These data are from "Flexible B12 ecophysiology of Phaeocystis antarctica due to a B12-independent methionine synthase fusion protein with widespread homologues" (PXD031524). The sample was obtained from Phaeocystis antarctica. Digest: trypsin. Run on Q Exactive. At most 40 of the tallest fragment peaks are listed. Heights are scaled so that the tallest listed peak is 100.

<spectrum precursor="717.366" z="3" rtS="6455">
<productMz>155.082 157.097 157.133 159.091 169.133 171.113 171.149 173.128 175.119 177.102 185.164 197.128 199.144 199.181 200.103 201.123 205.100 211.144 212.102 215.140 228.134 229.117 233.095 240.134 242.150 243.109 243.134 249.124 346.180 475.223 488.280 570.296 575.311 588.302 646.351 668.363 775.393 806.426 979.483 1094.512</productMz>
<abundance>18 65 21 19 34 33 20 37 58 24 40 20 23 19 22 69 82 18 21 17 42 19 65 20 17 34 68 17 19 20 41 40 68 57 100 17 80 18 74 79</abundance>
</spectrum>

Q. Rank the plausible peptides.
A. TMLELLNQLDGFEASNNIK
Reliability: very high, 99%

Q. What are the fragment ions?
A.
y4 488.280
y5 575.311
y6 646.351
y7 775.393
y9 979.483
y10 1094.512
b2 233.095
b3 346.180
b4 475.223
b5 588.302
b5-H2O 570.296
a2 205.100
internal LD-CO 201.123
internal LE-CO 215.140
internal LN 228.134
internal LD 229.117
internal QL 242.150
internal NQ 243.109
internal LE 243.134

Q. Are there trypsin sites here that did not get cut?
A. Missed cleavages: none.

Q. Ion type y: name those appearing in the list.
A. y4, y5, y6, y7, y9 and y10.

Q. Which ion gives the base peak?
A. The signal at m/z 646.351 corresponds to y6, namely the last 6 residues (ASNNIK), charge 1+.